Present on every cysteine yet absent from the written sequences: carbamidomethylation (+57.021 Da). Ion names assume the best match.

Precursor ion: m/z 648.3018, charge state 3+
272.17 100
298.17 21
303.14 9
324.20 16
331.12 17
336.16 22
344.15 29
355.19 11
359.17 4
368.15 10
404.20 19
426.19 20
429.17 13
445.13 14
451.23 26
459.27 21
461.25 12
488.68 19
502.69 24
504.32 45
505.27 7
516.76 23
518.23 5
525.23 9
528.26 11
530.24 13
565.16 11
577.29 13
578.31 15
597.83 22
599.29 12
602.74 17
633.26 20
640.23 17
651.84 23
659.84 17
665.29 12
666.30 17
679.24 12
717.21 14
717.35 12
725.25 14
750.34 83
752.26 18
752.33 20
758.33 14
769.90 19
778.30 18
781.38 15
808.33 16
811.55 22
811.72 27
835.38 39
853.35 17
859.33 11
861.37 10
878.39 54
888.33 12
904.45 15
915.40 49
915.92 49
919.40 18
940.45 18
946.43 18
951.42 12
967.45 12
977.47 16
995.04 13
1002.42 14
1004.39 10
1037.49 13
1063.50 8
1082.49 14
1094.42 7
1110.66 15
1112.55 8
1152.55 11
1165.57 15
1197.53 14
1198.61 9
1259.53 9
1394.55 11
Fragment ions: 272.17: y2+, 750.34: y6+, 878.39: y7+, 977.47: y8+, 915.40: y17++, 665.29: b7+, 835.38: b9+, 861.37: y7-NH3+, 359.17: internal MVQ
Candidates, best first: {"IGADGTQVAMVQFTDDPR + a sodium ion in place of a proton (+21.982 Da) (site open)": "40%"}

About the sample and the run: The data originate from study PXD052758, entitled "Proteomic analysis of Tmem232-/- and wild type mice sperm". Sample: Mus musculus. Sample conditions: material: sperm from caudal epididymis; time: 8 weeks old; multiplexed genotypes: Tmem232 knockout and wild type. Protein digestion was performed with trypsin. Measurements were performed with timsTOF Pro as the instrument. The peak lists were processed by MaxQuant, which moves fragments of known charge to their 1+ m/z.